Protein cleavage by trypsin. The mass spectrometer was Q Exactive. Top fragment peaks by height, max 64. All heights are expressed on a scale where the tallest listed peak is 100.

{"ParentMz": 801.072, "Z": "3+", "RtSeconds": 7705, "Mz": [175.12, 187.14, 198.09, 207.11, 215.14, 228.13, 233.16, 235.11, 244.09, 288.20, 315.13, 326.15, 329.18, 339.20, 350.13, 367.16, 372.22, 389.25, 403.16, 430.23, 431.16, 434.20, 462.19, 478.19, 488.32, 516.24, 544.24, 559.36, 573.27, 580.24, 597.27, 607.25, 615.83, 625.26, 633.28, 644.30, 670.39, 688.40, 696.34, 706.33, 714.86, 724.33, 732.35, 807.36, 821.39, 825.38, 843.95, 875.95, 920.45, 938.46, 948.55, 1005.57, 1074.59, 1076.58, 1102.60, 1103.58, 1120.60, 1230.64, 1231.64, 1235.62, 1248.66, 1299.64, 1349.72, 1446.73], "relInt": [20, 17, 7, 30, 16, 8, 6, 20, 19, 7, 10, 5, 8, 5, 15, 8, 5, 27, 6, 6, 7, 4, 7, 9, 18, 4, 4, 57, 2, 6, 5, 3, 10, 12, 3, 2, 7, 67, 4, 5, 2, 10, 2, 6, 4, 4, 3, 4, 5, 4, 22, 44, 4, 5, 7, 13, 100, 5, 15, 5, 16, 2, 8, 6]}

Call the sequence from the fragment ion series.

Precursor m/z 801.072, charge 3+, neutral mass 2400.194 Da.

y series | from C-terminus | start H2O + H+ (19.018):
y1 175.12: +156.10 = R
y2 288.20: +113.08 = L/I
y3 389.25: +101.05 = T
y4 488.32: +99.07 = V
y5 559.36: +71.04 = A
y6 688.40: +129.04 = E
y8 948.55: +260.15 = a mass that would fit F + L/I
y9 1005.57: +57.02 = G
y10 1120.60: +115.03 = tentatively D
y11 1248.66: +128.06 = Q
y12 1349.72: +101.06 = T
MH+ minus the last y ion: 1051.48 = an unread stretch

b series from the N-terminal end, starting value H+ (1.007):
b2 235.11: +234.10 = a mass that would fit A + Y, or F + S, or H + P
b3 350.13: +115.02 = D
b4 478.19: +128.06 = Q
b5 625.26: +147.07 = F
b6 724.33: +99.07 = V
b7 825.38: +101.05 = T
b8 938.46: +113.08 = L/I

The complement of y 1349.72 lies 114.03 from b 938.46: N

The steps fix <gap 234.10>DQFVTLNTQ<gap 115.03>G<gap 260.15>EAVTLR, where a mass stands for residues that they leave open. Any L could be I.

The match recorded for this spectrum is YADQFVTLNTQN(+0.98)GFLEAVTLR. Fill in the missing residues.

YA accounts for the 234.10 gap (calc. 234.100).
N(+0.98) accounts for the 115.03 gap (calc. 115.027).
FL accounts for the 260.15 gap (calc. 260.152).
Calculated mass 2400.196 Da; observed 2400.194 Da.

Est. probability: 0.99
Peaks accounted for: 1120.60 is y10 | 688.40 is y6 | 559.36 is y5 | 1005.57 is y9 | 207.11 is a2 | 389.25 is y3 | 948.55 is y8 | 175.12 is y1 | 235.11 is b2 | 244.09 is int DQ | 488.32 is y4 | 187.14 is int TL-CO | 215.14 is int TL | 1248.66 is y11 | 350.13 is b3 | 1231.64 is y11-NH3 | 1103.58 is y10-NH3 | 625.26 is b5 | 724.33 is b6 | 315.13 is int ADQ | 615.83 is y11-H2O^2 | 478.19 is b4 | 329.18 is int TLN | 1349.72 is y12 | 228.13 is int LN | 1102.60 is y10-H2O | 288.20 is y2 | 670.39 is y6-H2O | 807.36 is b7-H2O | 430.23 is int TLNT | 1446.73 is y13-NH3 | 372.22 is y3-NH3 | 920.45 is b8-H2O | 597.27 is a5 | 1230.64 is y11-H2O | 938.46 is b8 | 825.38 is b7 | 696.34 is a6 | 607.25 is b5-H2O